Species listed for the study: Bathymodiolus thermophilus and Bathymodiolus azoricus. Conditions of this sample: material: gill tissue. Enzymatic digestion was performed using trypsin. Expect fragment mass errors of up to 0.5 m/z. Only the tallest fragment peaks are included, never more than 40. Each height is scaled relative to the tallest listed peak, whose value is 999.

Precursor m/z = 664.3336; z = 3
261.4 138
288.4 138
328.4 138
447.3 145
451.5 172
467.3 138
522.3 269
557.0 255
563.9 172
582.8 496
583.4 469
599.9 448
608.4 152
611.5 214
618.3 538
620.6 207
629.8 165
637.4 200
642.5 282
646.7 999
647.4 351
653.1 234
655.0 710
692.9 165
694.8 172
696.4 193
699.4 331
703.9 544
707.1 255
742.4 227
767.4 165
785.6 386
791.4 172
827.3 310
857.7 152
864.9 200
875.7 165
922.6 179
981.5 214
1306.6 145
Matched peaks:
y2	288.4
y4	522.3
y11(2+)	582.8
y12(2+)	618.3
y13(2+)	646.7
y6	696.4
b6	699.4
b8	827.3
y16-H2O(2+)	857.7
b10	981.5
Sequence: GTTYYLGAPGVSQSSYALR [90%]
PTMs: none | Formula: C89H135N23O29 | Theoretical neutral mass: 1989.9796 Da | Error: -0.3 ppm | Order not fixed by the main ion series: G1-L6, P9-G10, V11-Q13, Y16-A17, L18-R19